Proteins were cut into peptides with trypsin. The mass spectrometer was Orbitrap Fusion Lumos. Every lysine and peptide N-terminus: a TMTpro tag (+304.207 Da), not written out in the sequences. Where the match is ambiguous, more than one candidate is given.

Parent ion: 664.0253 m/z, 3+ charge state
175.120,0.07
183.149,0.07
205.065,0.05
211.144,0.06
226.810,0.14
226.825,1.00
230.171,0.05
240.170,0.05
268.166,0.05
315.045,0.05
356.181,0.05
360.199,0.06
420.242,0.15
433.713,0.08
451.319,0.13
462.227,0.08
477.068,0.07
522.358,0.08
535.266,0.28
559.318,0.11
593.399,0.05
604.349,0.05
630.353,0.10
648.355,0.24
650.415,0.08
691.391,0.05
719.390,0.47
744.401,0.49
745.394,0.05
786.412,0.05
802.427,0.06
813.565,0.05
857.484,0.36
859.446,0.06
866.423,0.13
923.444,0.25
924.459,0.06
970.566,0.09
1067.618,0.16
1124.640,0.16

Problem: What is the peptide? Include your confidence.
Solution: DDIAM(+15.99)GPLINAAALER - 99%

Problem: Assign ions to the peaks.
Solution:
y(1)	175.120
int(PL-28)	183.149
int(M(+15.99)G)	205.065
int(PL)	211.144
int(GPL)	268.166
b(1)	420.242
b(2)	535.266
y(5)	559.318
y(6)	630.353
b(3)	648.355
a(4)	691.391
b(4)	719.390
y(7)	744.401
b(5)-64	802.427
y(8)	857.484
b(6)-64	859.446
b(5)	866.423
b(6)	923.444
y(9)	970.566
y(10)	1067.618
y(11)	1124.640